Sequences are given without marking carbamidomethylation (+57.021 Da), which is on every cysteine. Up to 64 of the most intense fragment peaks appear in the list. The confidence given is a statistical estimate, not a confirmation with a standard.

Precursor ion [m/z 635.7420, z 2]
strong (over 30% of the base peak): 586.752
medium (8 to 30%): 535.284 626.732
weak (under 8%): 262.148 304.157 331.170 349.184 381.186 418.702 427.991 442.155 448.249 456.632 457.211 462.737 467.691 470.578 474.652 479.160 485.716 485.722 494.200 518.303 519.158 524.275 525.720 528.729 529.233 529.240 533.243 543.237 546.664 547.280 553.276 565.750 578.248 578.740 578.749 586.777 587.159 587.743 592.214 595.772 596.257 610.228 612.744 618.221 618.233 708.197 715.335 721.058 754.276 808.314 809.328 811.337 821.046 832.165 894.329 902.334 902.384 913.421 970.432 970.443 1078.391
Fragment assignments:
m/z 262.148: y2
m/z 349.184: y3
m/z 448.249: y4
m/z 535.284: y5
m/z 331.170: y3-H2O
m/z 913.421: y9-H3PO4
m/z 457.211: y9-H3PO4^2
m/z 970.432: y10-H3PO4
m/z 485.722: y10-H3PO4^2
m/z 529.240: y11-H3PO4^2
m/z 586.752: precursor-H3PO4^2
m/z 626.732: precursor-H2O^2
m/z 381.186: GHSV internal
Assignment: DSGS[Phospho]DGHSVSSR
ID confidence: 0.60
Not ruled out: DSGSDGHS[Phospho]VSSR [0.35]
The fragments leave the site open.
Organism: Homo sapiens

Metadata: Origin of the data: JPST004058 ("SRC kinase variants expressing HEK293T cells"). Origin (species): Homo sapiens. The sample: strain: HEK293T; material: cell lysate; extract: TiO2 phosphopeptide enrichment; genotype: GFP only (control). Proteins were proteolysed with trypsin.